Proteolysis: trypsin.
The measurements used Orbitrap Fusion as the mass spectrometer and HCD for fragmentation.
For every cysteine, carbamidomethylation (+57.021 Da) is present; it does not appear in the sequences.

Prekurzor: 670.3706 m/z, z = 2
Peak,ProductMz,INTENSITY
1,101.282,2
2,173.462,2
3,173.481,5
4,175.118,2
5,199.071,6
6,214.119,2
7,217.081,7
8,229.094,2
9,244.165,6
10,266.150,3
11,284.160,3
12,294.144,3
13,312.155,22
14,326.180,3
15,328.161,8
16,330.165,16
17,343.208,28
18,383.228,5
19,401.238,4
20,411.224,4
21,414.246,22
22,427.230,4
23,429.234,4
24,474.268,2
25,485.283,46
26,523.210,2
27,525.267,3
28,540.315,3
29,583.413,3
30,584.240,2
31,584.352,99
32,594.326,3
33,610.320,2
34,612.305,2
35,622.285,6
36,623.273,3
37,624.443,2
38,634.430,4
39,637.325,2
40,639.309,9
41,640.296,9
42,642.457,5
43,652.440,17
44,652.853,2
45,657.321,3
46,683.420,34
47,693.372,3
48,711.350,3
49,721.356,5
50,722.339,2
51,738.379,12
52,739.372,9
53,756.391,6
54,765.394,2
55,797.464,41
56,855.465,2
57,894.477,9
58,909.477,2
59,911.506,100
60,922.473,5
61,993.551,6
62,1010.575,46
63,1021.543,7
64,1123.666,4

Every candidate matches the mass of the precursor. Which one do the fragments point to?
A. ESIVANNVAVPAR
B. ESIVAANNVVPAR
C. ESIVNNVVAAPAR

The answer is C, ESIVNNVVAAPAR.

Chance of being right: 99%
Peak labels:
175.118,y1
199.071,b2-H2O
214.119,int(VN)
217.081,b2
229.094,int(NN)
312.155,b3-H2O
326.180,y3-NH3
328.161,int(VNN)
330.165,b3
343.208,y3
401.238,a4
411.224,b4-H2O
414.246,y4
427.230,int(VNNV)
429.234,b4
485.283,y5
525.267,b5-H2O
584.352,y6
639.309,b6-H2O
640.296,b6-NH3
657.321,b6
683.420,y7
738.379,b7-H2O
756.391,b7
797.464,y8
855.465,b8
894.477,y9-NH3
911.506,y9
993.551,y10-NH3
1010.575,y10
1123.666,y11